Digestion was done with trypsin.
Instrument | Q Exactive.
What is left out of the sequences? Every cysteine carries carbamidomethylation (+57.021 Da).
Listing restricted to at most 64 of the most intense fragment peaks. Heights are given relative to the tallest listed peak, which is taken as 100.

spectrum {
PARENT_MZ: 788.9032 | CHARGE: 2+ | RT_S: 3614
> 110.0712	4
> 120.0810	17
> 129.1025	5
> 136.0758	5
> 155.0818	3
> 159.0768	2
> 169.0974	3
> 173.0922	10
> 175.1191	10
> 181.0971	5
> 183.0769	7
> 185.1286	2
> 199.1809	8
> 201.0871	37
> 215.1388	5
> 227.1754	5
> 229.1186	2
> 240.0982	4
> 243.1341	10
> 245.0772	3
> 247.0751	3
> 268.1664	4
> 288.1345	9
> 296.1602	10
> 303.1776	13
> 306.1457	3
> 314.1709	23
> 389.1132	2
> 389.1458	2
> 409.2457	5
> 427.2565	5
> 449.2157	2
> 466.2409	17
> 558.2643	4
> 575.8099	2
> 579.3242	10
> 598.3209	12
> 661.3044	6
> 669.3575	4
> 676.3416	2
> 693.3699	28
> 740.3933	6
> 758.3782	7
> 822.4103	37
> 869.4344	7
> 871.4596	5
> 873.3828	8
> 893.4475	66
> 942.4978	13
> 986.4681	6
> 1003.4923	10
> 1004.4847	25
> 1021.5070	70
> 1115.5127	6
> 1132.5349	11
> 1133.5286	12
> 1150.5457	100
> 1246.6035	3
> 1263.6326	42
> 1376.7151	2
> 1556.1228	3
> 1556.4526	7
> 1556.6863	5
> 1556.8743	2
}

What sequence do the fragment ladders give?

A precursor at m/z 788.9032 with charge 2+ means a neutral mass of 1575.792 Da.

Start at 19.018 (water plus a proton) and follow the y series from the C-terminus:
y1 175.1191: +156.1013 = R
y(n) 303.1776: +128.0585 = a gap consistent with Q, or A + G
y(n) 466.2409: +163.0633 = Y
y(n) 579.3242: +113.0833 = L/I
y(n) 693.3699: +114.0457 = N
y(n) 822.4103: +129.0404 = E
y(n) 893.4475: +71.0372 = A
y(n) 1021.5070: +128.0595 = Q
y(n) 1150.5457: +129.0387 = E
y(n) 1263.6326: +113.0869 = L/I
y(n) 1376.7151: +113.0825 = L/I
From the last y ion up to MH+: 200.08 = a gap consistent with A + E

b ladder, starting at 1.007 for a proton, read from the N-terminus:
b2 201.0871: +200.0798 = a gap consistent with A + E
b3 314.1709: +113.0838 = L/I
b4 427.2565: +113.0856 = L/I

Partial sequence: {200.0798}LLEQAENLY{128.0585}R. Any L could be I.

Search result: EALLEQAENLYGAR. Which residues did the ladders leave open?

The gap of 200.0798 is EA, calculated 200.080.
The gap of 128.0585 is GA, calculated 128.059.
Peptide mass: 1575.789 Da (calculated).

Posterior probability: 99%
Fragment annotation:
* 136.0758 = immonium Y
* 173.0922 = a2
* 175.1191 = y1
* 183.0769 = b2-H2O
* 185.1286 = AL internal
* 199.1809 = LL-CO internal
* 201.0871 = b2
* 215.1388 = LE-CO internal
* 227.1754 = LL internal
* 243.1341 = LE internal
* 296.1602 = b3-H2O
* 303.1776 = y3
* 314.1709 = b3
* 409.2457 = b4-H2O
* 427.2565 = b4
* 449.2157 = y4-NH3
* 466.2409 = y4
* 579.3242 = y5
* 676.3416 = y6-NH3
* 693.3699 = y6
* 822.4103 = y7
* 893.4475 = y8
* 1003.4923 = y9-H2O
* 1004.4847 = y9-NH3
* 1021.5070 = y9
* 1132.5349 = y10-H2O
* 1133.5286 = y10-NH3
* 1150.5457 = y10
* 1246.6035 = y11-NH3
* 1263.6326 = y11
* 1376.7151 = y12